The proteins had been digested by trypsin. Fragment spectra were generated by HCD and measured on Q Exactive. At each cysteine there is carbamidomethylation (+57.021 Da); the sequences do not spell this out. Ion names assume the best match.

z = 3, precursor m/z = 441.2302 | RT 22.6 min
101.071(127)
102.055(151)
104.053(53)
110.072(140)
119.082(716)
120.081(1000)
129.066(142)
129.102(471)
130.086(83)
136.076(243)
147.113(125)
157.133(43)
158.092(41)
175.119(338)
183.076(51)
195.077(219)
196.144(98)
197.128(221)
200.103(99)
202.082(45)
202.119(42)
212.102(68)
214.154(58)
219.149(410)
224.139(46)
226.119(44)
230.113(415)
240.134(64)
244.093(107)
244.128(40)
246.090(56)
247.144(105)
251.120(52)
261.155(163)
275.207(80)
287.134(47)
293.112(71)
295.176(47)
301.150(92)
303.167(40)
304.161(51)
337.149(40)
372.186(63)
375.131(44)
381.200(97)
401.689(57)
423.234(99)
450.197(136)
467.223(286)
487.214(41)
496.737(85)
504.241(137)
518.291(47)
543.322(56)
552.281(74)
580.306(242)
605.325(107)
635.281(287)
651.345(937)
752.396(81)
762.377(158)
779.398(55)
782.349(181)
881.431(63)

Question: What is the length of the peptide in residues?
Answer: 11 residues in total.

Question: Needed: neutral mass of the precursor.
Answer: Result 1320.669 Da; calc: (m/z − 1.00728) × 3.

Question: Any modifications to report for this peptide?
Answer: No, none to report.

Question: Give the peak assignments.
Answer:
101.07	a1
102.06	imm E
120.08	imm F
129.10	y1-H2O
130.09	y1-NH3
147.11	y1
214.15	a2
224.14	b2-H2O
275.21	y2
295.18	b3-H2O
303.17	y5++
372.19	internal NEK
423.23	b4-H2O
496.74	y8-NH3++
518.29	y4
552.28	b5-H2O
605.33	y5
752.40	y6
881.43	y7

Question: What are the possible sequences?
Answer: QIAQEFSNEKK (near certain)

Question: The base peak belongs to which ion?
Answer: You are looking at imm F at m/z 120.081, which corresponds to the immonium ion of phenylalanine.

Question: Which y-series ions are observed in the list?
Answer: y1, y2, y4, y5, y6 and y7.

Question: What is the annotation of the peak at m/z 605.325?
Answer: Identity of m/z 605.325: y5 - the last 5 residues (SNEKK), charge 1+.